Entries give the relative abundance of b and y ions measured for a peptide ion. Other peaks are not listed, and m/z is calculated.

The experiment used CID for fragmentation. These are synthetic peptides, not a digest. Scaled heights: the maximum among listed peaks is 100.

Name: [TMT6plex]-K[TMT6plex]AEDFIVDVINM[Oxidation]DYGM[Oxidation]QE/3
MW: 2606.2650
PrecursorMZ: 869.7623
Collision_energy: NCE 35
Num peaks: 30
276.119 3 y2
423.154 1 y3
451.771 8 b4++
480.176 3 y4
525.305 11 b5++
581.847 18 b6++
587.428 4 b1
631.381 38 b7++
643.239 5 y5
658.465 4 b2
688.895 29 b8++
738.429 70 b9++
758.266 9 y6
787.508 5 b3
794.971 100 b10++
851.993 19 b11++
902.535 4 b4
905.302 5 y7
925.510 24 b12++
983.024 28 b13++
1019.344 32 y8
1049.603 4 b5
1064.555 63 b14++
1093.066 16 b15++
1132.429 10 y9
1166.584 52 b16++
1230.613 6 b17++
1231.497 8 y10
1346.524 6 y11
1445.592 3 y12

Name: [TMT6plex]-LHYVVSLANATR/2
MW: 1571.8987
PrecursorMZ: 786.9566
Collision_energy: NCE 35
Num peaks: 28
343.254 41 b1
347.204 2 y3
416.238 1 y8++
461.247 2 y4
464.776 3 b6++
480.313 39 b2
521.318 2 b7++
532.284 15 y5
556.837 1 b8++
613.858 6 b9++
615.833 21 y11++
643.377 42 b3
645.368 14 y6
649.377 9 b10++
699.901 5 b11++
732.400 39 y7
742.445 51 b4
831.468 55 y8
841.513 27 b5
928.545 7 b6
930.537 70 y9
1041.629 5 b7
1093.600 85 y10
1112.667 12 b8
1226.709 6 b9
1230.659 100 y11
1297.747 7 b10
1398.794 5 b11

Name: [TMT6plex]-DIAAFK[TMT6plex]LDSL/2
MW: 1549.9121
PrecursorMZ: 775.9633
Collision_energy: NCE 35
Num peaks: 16
345.197 8 b1
458.281 4 b2
511.808 1 y7++
529.318 5 b3
552.845 10 b6++
600.355 5 b4
603.868 2 y9++
609.387 8 b7++
666.900 100 b8++
710.416 28 b9++
747.424 6 b5
804.503 4 y5
951.571 4 y6
1022.608 4 y7
1093.646 5 y8
1206.729 4 y9